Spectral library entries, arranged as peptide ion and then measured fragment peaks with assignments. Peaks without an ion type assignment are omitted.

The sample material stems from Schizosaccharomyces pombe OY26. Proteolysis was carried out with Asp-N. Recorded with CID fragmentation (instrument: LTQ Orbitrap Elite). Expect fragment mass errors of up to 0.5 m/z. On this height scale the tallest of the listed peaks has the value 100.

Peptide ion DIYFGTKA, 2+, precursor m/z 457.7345
201.0	48% [a2]
229.0	30% [b2]
319.2	2% [y3]
343.7	10% [y6++]
374.2	2% [b3-H2O]
376.2	22% [y4]
377.1	2% [y4 13C]
392.1	16% [b3]
393.1	2% [b3 13C]
404.2	8% [b7-H2O++]
413.2	15% [b7++]
523.2	35% [y5]
524.2	5% [y5 13C]
539.1	9% [b4]
668.3	2% [y6-H2O]
679.3	3% [b6-H2O]
686.4	100% [y6]
687.3	12% [y6 13C]
697.3	8% [b6]
825.3	9% [b7]
826.5	2% [b7 13C]
Estimated probability: 99%

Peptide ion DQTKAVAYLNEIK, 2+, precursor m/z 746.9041
244.0	10% [b2]
260.3	9% [y2]
327.1	7% [b3-H2O]
345.2	10% [b3]
473.3	6% [b4]
503.5	14% [y4]
526.2	19% [b5-H2O]
544.3	23% [b5]
574.7	14% [y10++]
616.4	31% [y5]
625.5	30% [y11++]
643.3	22% [b6]
689.3	18% [y12++]
714.4	13% [b7]
779.5	43% [y6]
780.4	14% [y6 13C]
850.4	100% [y7]
851.5	37% [y7 13C]
877.4	10% [b8]
949.5	87% [y8]
950.6	36% [y8 13C]
990.4	16% [b9]
991.6	7% [b9 13C]
1020.5	100% [y9]
1021.5	42% [y9 13C]
1148.6	28% [y10]
1149.7	12% [y10 13C]
1233.5	17% [b11]
1249.7	13% [y11]
1250.7	9% [y11 13C]
Estimated probability: 99%